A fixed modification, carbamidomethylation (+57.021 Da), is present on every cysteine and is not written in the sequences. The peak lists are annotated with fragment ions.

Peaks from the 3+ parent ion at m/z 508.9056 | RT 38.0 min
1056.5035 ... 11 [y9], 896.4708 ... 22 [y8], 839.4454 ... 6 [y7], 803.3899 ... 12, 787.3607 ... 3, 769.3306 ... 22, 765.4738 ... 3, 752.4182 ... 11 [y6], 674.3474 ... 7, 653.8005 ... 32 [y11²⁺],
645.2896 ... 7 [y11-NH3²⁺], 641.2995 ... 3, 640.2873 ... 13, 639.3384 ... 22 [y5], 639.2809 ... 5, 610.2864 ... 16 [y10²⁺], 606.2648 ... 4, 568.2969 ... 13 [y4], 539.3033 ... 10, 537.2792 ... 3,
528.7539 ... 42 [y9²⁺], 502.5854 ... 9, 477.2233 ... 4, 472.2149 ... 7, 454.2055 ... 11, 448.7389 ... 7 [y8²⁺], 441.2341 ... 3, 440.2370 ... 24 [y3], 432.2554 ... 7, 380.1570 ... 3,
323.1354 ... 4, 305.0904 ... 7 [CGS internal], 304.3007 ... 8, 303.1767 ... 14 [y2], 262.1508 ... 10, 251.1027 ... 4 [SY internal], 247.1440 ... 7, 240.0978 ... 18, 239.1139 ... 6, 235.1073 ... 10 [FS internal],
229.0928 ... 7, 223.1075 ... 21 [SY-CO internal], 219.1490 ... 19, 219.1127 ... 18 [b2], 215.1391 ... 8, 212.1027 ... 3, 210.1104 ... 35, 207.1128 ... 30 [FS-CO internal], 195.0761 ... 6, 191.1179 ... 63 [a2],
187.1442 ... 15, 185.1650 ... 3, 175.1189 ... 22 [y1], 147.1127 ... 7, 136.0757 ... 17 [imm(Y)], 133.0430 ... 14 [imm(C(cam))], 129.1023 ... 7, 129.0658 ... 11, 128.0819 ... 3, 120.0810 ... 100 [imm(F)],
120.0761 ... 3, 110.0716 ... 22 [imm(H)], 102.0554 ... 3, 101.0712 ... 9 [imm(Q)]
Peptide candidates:
* AFSYCGSLAQHQR [99%]
Chemical formula: C65H97N21O20S
Organism: Homo sapiens
Measured neutral mass: 1523.695 Da

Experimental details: organism=Homo sapiens. The sample: strain: U2OS; material: cells; method: Q Exactive HF. Protease for the digest: trypsin. Frag. method: HCD.